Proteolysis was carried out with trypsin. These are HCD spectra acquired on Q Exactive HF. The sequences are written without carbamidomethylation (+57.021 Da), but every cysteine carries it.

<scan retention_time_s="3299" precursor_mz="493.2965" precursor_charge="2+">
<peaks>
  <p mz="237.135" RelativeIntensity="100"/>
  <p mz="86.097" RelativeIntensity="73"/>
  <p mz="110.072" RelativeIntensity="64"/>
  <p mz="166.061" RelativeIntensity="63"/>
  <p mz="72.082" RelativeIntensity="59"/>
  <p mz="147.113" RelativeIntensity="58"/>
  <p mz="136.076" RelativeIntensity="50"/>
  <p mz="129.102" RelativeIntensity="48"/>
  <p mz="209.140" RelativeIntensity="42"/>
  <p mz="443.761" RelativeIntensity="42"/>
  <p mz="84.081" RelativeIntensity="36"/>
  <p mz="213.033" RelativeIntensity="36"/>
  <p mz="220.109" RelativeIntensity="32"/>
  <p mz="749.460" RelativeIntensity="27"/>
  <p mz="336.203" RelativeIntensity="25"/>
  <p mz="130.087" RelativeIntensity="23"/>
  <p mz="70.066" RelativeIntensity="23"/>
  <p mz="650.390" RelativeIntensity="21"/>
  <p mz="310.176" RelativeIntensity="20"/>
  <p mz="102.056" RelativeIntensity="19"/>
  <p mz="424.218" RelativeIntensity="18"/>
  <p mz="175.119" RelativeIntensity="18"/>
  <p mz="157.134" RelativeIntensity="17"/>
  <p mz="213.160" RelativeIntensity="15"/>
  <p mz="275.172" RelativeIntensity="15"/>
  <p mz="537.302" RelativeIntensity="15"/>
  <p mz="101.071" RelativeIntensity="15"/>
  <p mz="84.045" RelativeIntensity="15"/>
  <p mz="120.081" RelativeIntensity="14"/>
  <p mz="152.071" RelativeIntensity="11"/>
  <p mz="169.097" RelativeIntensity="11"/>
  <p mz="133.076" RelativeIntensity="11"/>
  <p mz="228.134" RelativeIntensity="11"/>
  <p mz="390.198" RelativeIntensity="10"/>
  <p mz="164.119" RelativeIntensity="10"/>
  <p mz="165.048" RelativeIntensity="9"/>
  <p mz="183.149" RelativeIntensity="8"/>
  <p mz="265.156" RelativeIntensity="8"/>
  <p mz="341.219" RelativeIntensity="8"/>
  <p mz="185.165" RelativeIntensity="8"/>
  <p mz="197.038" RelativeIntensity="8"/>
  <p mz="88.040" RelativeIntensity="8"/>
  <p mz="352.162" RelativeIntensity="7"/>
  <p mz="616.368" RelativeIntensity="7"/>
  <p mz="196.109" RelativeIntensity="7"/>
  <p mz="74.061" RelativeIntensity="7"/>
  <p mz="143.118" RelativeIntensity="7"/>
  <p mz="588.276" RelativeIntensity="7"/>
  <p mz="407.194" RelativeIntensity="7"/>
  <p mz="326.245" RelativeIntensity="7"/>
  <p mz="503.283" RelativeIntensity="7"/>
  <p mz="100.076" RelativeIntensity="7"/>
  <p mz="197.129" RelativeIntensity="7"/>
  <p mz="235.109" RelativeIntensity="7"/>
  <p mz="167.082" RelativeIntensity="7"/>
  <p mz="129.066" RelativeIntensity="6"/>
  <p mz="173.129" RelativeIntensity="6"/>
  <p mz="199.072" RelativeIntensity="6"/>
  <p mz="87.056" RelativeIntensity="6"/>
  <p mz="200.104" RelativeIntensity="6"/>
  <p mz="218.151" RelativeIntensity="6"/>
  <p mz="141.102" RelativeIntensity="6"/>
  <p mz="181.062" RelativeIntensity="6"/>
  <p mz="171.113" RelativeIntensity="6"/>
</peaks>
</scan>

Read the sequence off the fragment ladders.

Precursor: m/z 493.2965; charge: 2+; neutral mass: 984.578 Da.

y ladder from the C-terminus, baseline water + proton = 19.018:
y1 147.113: +128.095 = K
y2 310.176: +163.063 = Y
y3 424.218: +114.042 = N
y4 537.302: +113.084 = L/I
y5 650.390: +113.088 = L/I
y6 749.460: +99.070 = V
Remainder from the last y ion to MH+: 236.13 = possibly H + V (order not shown)

For the b series, read from the N-terminus and start from a proton (1.007):
b2 237.135: +236.128 = possibly H + V (order not shown)
b3 336.203: +99.068 = V

What the steps support is (236.128 Da)VLLNYK; they leave the rest open. Read L as L or I.

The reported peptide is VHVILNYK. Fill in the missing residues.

VH weighs 236.127, for the gap of 236.128.
The peptide's calculated mass is 984.576 Da.

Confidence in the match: 99%
Fragment assignments:
Imm-V	72.082
Imm-K-NH3	84.081
Imm-L/I	86.097
Imm-N	87.056
Imm-H	110.072
y1-H2O	129.102
y1-NH3	130.087
Imm-Y	136.076
y1	147.113
internal-VI-CO	185.165
a2	209.140
internal-VI	213.160
internal-LN	228.134
b2	237.135
y2	310.176
internal-VIL	326.245
b3	336.203
internal-ILN	341.219
y3-NH3	407.194
y3	424.218
y7^2	443.761
y4	537.302
y5	650.390
y6	749.460